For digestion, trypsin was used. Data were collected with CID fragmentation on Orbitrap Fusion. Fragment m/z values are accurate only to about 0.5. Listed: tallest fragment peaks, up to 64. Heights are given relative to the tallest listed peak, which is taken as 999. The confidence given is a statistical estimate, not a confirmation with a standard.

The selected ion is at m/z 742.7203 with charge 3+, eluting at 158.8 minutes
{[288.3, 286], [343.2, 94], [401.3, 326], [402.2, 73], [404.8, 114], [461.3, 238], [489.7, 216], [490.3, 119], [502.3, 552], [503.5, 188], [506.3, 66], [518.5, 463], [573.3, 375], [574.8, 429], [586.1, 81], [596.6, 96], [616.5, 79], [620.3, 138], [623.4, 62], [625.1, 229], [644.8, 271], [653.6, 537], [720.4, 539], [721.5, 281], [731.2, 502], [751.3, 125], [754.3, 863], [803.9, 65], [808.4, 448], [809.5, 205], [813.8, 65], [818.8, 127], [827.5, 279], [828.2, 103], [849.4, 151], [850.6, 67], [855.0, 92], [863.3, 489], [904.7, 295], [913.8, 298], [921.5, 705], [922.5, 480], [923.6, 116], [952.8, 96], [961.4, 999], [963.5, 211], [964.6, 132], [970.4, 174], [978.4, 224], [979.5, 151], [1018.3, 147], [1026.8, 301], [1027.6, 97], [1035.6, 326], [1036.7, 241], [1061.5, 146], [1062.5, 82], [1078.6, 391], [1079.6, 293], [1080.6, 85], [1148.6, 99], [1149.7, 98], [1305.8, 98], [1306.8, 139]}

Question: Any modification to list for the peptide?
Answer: Yes, the peptide bears a TMT 6/10/11-plex tag on the N-terminus.

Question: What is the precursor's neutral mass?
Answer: The calculation (m/z − 1.00728) × 3 returns 2225.139 Da.

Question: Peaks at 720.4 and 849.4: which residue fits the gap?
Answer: Observed difference: 129.0. Matching residue: glutamate (E). Residue mass: 129.0.

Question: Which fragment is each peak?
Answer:
y2 288.3
y3 401.3
y4 502.3
y5 573.3
y6 720.4
y7 849.4
y8 963.5
y9 1078.6
y10^2+ 596.6
y11^2+ 625.1
y12 1305.8
y12^2+ 653.6
y15^2+ 803.9
b2 506.3
b3 620.3
b4 751.3
b5 808.4
b6 921.5
b6^2+ 461.3
b7 978.4
b8 1035.6
b9 1148.6
b9^2+ 574.8
b12^2+ 754.3
b13^2+ 827.5
b14^2+ 863.3
b17^2+ 1026.8
y9-17 1061.5
b10-18^2+ 623.4
b7-17 or b16-18^2+ 961.4
y3 M+1 402.2
y4 M+1 503.5
y6 M+1 721.5
b5 M+1 809.5
y7 M+1 850.6
b6 M+1 922.5
y8 M+1 964.6
b7 M+1 979.5
b8 M+1 1036.7
y9-17 M+1 1062.5
y9 M+1 1079.6

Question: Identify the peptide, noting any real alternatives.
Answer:
- (tmt)-FENMGIGGLDNEFATILR 99%

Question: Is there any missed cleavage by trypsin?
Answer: None present.